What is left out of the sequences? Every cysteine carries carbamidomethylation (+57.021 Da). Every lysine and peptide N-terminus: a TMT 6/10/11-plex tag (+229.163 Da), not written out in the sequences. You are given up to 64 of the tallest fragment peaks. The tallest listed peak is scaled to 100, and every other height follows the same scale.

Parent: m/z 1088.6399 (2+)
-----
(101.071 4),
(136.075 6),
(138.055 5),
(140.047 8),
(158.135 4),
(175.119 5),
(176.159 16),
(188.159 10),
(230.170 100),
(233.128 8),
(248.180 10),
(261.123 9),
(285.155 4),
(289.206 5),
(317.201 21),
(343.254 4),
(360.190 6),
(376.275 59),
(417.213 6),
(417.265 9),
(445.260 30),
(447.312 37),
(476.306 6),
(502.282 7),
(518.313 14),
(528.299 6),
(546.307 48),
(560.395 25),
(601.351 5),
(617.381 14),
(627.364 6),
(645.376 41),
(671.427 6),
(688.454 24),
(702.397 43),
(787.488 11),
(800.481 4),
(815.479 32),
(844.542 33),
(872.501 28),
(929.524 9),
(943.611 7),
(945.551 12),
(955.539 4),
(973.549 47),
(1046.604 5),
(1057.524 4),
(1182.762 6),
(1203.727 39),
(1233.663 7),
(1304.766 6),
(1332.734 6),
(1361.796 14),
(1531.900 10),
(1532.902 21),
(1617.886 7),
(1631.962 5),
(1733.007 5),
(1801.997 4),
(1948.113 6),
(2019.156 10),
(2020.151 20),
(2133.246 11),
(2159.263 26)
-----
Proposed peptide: SQTVGLGTPYVGVQLAK (0.99)
Modifications: only the fixed ones
Molecular formula: C93[13C]8H168N22[15N]2O28
Calculated monoisotopic mass: 2175.2669 Da
Precursor error: -0.8 ppm
Share of listed intensity explained: 78%
Bond coverage: 14 of 16
Source protein: HP domain-containing protein (NEMVEDRAFT_v1g203827, A7RY13)
Protein positions: 427-443
Measured neutral mass: 2175.265 Da
Stretches of unproven order: P9-Y10, G12-V13
Assignments: 230.17 is cleaved tag | 376.28 is y1 | 546.31 is b3 | 973.55 is b8 | 702.40 is b5 | 645.38 is b4 | 1203.73 is y9 | 447.31 is y2 | 844.54 is y6 | 815.48 is b6 | 445.26 is b2 | 872.50 is b7 | 560.40 is y3 | 688.45 is y4 | 317.20 is b1 | 1361.80 is y11 | 518.31 is a3 | 617.38 is a4 | 945.55 is a8 | 787.49 is a6 | 1531.90 is y13 | 261.12 is int(PY) | 417.27 is a2 | 233.13 is int(PY-28) | 1233.66 is b10 | 943.61 is y7 | 1332.73 is b11 | 627.36 is b4-18 | 528.30 is b3-18 | 671.43 is y4-17 | 417.21 is int(PYVG) | 136.08 is Y immonium | 360.19 is int(PYV) | 1304.77 is y10 | 289.21 is a1 | 101.07 is Q immonium | 955.54 is b8-18 | 285.16 is int(GVQ)

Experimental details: Sample from Nematostella vectensis. Experimental condition: material: decellularized mesoglea (extracellular matrix). For digestion, trypsin was used. Instrument | Q Exactive.